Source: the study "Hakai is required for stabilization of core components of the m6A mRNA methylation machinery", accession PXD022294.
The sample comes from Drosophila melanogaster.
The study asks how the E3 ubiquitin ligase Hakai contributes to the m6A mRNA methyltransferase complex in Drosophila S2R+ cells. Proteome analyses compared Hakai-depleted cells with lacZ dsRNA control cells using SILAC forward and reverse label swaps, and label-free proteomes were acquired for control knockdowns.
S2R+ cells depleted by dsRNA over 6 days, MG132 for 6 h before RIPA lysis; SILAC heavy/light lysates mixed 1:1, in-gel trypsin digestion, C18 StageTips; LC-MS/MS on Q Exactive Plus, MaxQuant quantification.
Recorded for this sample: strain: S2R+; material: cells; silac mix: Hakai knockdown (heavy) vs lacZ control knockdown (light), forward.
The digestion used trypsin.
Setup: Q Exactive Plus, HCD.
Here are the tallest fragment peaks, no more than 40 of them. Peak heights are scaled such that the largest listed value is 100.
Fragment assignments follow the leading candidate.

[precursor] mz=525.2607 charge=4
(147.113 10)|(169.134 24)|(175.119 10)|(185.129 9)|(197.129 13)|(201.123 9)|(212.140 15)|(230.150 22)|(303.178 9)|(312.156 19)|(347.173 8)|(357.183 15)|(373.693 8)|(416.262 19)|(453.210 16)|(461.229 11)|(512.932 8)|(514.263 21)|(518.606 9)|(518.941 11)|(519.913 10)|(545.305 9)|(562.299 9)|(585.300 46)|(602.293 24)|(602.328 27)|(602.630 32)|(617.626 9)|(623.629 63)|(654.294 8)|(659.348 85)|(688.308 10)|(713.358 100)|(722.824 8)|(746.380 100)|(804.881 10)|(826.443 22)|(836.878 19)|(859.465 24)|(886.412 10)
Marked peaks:
y15 3+	623.629
b2	230.150
y13 2+	836.878
b2-H2O	212.140
y14 2+	886.412
y13-CH4SO 2+	804.881
y1	147.113
y5	688.308
y12 3+	519.913
y11 2+	722.824
y10 2+	654.294
Proposed peptide: TKPVDLHMVELM[Oxidation]EM[Oxidation]QHK
Match probability: 65%
Alternatives: TKPVDLHM[Oxidation]VELMEM[Oxidation]QHK - 30%
The site of the modification is ambiguous.
From protein: Chaperonin containing TCP1 subunit 6 (CCT6, Q9VXQ5); Protein positions: 185-201; Protein's organism: Drosophila melanogaster
Looks chimeric with: DREIAQLSGGELQR (3+, m/z 524.61): y1 175.119, y2 303.178, y3 416.262, b4 514.263, y4 545.305, b5 585.300, y5 602.328, y6 659.348, b6 713.358, y7 746.380, b7 826.443, y8 859.465